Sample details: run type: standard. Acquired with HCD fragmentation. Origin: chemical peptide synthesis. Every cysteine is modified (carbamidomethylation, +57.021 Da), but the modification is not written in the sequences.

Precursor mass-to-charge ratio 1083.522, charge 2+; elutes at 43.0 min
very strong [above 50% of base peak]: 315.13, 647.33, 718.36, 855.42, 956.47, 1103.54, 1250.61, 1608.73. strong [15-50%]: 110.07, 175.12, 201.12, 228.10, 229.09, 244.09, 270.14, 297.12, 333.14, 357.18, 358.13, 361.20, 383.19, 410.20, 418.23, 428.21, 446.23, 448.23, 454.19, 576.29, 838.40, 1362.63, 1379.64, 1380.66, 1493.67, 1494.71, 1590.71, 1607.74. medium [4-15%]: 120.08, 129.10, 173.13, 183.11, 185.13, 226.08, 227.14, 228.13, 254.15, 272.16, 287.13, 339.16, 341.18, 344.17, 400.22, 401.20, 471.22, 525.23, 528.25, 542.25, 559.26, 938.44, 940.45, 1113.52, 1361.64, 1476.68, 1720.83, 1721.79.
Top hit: LSSSALNNEFFTHAAQSWR (99%)
Modified residues: none; Formula: C96H140N28O30; Intensity explained: 80%; Backbone bonds with an ion: 15 of 18; Residues whose order the peaks leave open: L1-S2, S3-A5
Fragment matches:
- Imm-H, 110.07
- Imm-F, 120.08
- a2, 173.13
- y1, 175.12
- b2-H2O, 183.11
- AL internal, 185.13
- b2, 201.12
- NE-H2O internal, 226.08
- LN internal, 228.13
- NN internal, 229.09
- NE internal, 244.09
- SAL-H2O internal, 254.15
- b3-H2O, 270.14
- SAL internal, 272.16
- SSSA internal, 333.14
- y2-NH3, 344.17
- b4-H2O, 357.18
- NNE internal, 358.13
- y2, 361.20
- a5, 418.23
- b5-H2O, 428.21
- b5, 446.23
- y3, 448.23
- LNNE internal, 471.22
- y4-NH3, 559.26
- y4, 576.29
- y5, 647.33
- y6, 718.36
- y7-NH3, 838.40
- y7, 855.42
- y8, 956.47
- y9, 1103.54
- y10, 1250.61
- y11-H2O, 1361.64
- y11-NH3, 1362.63
- y11, 1379.64
- y11 M+1, 1380.66
- y12-NH3, 1476.68
- y12, 1493.67
- y13-NH3, 1590.71
- y13, 1607.74
- y13 M+1, 1608.73
- y14, 1720.83